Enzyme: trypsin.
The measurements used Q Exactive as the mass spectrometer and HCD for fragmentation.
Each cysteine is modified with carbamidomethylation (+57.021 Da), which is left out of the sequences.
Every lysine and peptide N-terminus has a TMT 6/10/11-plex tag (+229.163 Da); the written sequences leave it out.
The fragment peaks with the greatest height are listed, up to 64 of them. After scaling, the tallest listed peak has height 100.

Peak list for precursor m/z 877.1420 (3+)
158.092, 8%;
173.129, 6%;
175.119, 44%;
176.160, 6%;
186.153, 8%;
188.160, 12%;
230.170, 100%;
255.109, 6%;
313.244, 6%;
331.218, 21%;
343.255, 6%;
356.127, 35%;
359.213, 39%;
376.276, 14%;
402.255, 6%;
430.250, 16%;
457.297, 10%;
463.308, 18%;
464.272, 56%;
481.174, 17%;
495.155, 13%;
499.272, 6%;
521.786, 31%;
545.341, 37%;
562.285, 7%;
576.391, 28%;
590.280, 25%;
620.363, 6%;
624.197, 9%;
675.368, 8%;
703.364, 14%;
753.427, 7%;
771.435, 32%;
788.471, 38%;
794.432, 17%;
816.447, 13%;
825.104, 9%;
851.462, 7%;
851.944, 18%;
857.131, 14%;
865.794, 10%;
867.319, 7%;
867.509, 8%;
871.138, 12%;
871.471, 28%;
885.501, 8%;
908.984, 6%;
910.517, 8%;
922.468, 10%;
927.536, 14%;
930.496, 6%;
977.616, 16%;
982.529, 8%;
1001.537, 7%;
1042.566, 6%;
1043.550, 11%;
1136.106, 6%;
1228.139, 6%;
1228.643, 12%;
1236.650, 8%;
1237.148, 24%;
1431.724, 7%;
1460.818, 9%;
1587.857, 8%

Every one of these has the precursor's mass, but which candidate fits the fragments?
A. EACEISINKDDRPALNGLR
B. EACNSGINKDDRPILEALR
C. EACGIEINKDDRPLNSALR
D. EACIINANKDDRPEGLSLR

Answer: D, EACIINANKDDRPEGLSLR. b and y ions with a match: 6 for A, 6 for B, 7 for C and 18 for D.

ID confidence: 0.99
Fragment matches:
- y1-NH3, 158.092
- y1, 175.119
- tag ion, 230.170
- a1, 331.218
- b1, 359.213
- a2, 402.255
- b2, 430.250
- y8 2+, 464.272
- y9 2+, 521.786
- y5, 545.341
- a3, 562.285
- b3, 590.280
- a4, 675.368
- b4, 703.364
- y7-H2O, 753.427
- y7, 771.435
- b10 2+, 794.432
- b5, 816.447
- b11 2+, 851.944
- precursor-H2O 3+, 871.138
- precursor-NH3 3+, 871.471
- y8-NH3, 910.517
- y8, 927.536
- b6, 930.496
- b7, 1001.537
- y9, 1042.566
- y18 2+, 1136.106
- b10, 1587.857